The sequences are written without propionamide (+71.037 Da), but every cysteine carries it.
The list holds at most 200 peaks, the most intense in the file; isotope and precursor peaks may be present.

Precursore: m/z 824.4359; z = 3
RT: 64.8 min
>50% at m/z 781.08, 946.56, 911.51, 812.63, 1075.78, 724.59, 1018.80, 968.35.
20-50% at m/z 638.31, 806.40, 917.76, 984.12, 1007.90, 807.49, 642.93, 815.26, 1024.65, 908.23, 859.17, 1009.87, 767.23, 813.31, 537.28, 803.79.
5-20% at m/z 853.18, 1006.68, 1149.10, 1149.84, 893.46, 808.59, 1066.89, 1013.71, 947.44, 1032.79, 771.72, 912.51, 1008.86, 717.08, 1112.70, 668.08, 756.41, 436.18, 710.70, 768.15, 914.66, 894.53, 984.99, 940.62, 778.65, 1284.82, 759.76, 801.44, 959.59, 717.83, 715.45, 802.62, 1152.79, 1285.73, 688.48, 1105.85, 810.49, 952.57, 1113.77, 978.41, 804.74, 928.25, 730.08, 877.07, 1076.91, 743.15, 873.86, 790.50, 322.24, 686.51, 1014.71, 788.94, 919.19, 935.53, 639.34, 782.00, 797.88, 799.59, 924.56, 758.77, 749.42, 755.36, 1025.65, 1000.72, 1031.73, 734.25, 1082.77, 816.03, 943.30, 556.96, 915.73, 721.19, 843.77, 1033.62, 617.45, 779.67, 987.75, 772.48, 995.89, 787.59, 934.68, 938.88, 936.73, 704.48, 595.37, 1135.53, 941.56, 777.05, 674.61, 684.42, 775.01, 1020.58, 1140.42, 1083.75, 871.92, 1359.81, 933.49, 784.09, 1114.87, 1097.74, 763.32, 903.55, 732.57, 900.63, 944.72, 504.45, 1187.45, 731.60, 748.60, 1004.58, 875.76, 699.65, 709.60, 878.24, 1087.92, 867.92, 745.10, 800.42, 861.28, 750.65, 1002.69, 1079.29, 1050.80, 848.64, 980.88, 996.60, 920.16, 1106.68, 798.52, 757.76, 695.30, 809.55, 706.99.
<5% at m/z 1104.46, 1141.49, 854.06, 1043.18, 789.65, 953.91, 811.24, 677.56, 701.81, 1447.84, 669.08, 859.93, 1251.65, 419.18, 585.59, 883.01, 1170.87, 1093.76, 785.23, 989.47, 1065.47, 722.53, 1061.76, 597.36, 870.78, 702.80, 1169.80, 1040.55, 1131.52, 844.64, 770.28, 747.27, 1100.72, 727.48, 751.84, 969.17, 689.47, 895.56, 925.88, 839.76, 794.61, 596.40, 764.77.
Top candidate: IAIYRPSIVVGDYLSGETTNFR 99%
Calculated monoisotopic mass: 2470.2856 Da
Precursor mass error: +0.1 ppm
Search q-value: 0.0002
Order not shown by the fragments: I1-R5, P6-S7, S15-G16
Labelled peaks: 781.08 b14++; 911.51 y8; 1075.78 b20++; 724.59 b13++; 1018.80 b19++; 968.35 b18++; 638.31 y5; 917.76 b17++; 642.93 b12++ or y11-H2O++; 1024.65 y9; 767.23 y6; 537.28 y4; 853.18 b16++; 1149.10 b21++; 893.46 y8-H2O; 1013.71 b9; 912.51 y8 isotope; 1112.70 b10; 436.18 y3; 768.15 y6 isotope; 914.66 b8; 894.53 y8-H2O isotope; 1284.82 b12; 801.44 b7; 1285.73 b12 isotope; 1113.77 b10 isotope; 928.25 y17++; 730.08 y13++; 322.24 y2; 1014.71 b9 isotope; 639.34 y5 isotope; 1025.65 y9 isotope; 915.73 b8 isotope; 617.45 b5; 1447.84 b13; 1169.80 b11

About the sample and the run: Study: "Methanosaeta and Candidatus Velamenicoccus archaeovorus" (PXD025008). Experimental condition: run type: fraction series; organism: Methanosaeta and Candidatus Velamenicoccus archaeovorus (enrichment culture); material: cells; medium: methanogenic medium with limonene as carbon source; extract: 10 000 S pellet (10kS cells); fraction: gel slice 02. Proteolysis: trypsin. How were the spectra acquired? On LTQ Orbitrap Velos, using CID. The fragment scans are low resolution (about ±0.5 m/z).